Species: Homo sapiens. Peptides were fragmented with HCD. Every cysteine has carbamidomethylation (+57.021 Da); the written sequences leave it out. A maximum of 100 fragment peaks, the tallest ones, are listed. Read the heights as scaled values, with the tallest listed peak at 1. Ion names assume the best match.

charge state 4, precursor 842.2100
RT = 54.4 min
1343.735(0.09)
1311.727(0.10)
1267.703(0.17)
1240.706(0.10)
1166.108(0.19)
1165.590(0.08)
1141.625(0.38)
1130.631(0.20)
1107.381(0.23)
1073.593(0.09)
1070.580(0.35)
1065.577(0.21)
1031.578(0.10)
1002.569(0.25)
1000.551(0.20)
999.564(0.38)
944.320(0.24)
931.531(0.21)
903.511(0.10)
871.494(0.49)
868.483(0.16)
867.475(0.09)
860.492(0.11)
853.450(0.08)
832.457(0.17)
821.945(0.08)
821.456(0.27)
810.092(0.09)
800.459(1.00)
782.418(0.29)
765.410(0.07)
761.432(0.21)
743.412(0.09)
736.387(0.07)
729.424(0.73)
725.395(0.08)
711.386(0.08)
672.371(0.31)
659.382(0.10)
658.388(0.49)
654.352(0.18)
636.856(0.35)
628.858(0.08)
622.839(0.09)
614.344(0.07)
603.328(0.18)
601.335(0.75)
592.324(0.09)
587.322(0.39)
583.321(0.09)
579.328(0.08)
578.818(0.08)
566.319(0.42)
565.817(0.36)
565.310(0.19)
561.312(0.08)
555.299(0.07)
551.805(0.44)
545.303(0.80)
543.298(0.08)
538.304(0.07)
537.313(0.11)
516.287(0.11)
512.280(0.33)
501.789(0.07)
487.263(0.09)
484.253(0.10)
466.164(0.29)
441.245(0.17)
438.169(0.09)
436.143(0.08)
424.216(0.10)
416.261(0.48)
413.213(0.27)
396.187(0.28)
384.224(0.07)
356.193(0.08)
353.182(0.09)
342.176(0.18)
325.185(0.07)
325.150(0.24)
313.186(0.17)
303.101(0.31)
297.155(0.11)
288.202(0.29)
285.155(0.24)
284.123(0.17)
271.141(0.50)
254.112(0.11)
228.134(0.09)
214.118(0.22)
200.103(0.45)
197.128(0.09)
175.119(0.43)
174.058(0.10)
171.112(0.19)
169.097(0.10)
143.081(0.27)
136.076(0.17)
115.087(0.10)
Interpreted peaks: y1+ = 175.119; y2+ = 288.202; y3+ = 416.261; y4+ = 545.303; y5+ = 658.388; y6+ = 729.424; y7+ = 800.459; y8+ = 871.494; y9+ = 999.564; y10+ = 1070.580; y11+ = 1141.625; y12+ = 1240.706; y13+ = 1311.727; b6+ = 565.310; b8+ = 761.432; b9+ = 860.492; b10+ = 931.531; b11+ = 1002.569; b11++ = 501.789; b12+ = 1130.631; b12++ = 565.817; b13++ = 601.335; b14++ = 636.856; b15+ = 1343.735; b15++ = 672.371; b18++ = 821.456; b2-H2O+ = 169.097; b8-H2O+ = 743.412; b13-H2O++ = 592.324; a6+ = 537.313; int(AA-CO) = 115.087; int(AA) = 143.081; int(VA) = 171.112; int(PV) = 197.128; int(AQ) = 200.103; int(AAA) = 214.118; int(VQ) = 228.134; int(AAQ) = 271.141; int(AAAA) = 285.155; int(AAAV) = 313.186; int(AAQA) = 342.176; b12++ iso1 = 566.319
Putative peptide: VSLAGHPVVAAQAAAVQAAAAQ[Deamidated]AAVAAQAAALEQLR [0.60] / VSLAGHPVVAAQAAAVQ[Deamidated]AAAAQAAVAAQAAALEQLR [0.20] / VSLAGHPVVAAQAAAVQAAAAQAAVAAQAAALEQLR with an M+1 precursor [0.20]
Protein match: AT-rich interactive domain-containing protein 3A (ARID3A, Q99856)
Location: 415-450
Taxon: Homo sapiens
Neutral mass: 3364.811 Da